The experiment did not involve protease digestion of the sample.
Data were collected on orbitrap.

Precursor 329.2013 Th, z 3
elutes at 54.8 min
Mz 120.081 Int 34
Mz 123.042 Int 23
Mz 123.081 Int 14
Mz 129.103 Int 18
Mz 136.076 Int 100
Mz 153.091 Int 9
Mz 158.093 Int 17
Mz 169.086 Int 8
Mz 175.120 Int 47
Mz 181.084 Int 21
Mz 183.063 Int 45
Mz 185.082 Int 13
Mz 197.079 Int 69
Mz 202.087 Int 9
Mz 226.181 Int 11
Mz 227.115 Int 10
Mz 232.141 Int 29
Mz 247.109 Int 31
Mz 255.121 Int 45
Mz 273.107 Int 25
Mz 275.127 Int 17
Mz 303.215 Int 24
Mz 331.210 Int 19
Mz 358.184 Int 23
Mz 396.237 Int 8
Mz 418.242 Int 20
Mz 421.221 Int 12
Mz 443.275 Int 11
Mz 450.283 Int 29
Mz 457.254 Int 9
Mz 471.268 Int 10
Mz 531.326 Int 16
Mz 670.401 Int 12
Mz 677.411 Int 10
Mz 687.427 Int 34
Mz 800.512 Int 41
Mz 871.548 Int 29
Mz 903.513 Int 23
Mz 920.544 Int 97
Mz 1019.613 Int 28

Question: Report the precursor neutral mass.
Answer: Computed: 984.582 Da. Method: (m/z − 1.00728) × 3.

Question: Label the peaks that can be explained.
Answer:
y1	175.120
y2	232.141
y3	331.210
y4	418.242
y5	531.326
y6	687.427
y7	800.512
y8	871.548
y6-NH3	670.401
a2	158.093

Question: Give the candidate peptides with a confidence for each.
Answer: NALRLSVGR (0.85); or QGLRVEKR (0.10)
The fragments do not clearly separate these candidates.
Likely interfering peptide: EYVSRNIFKR [z=4] - y2 303.215, y3 450.283, y5 677.411, y7 920.544, y8 1019.613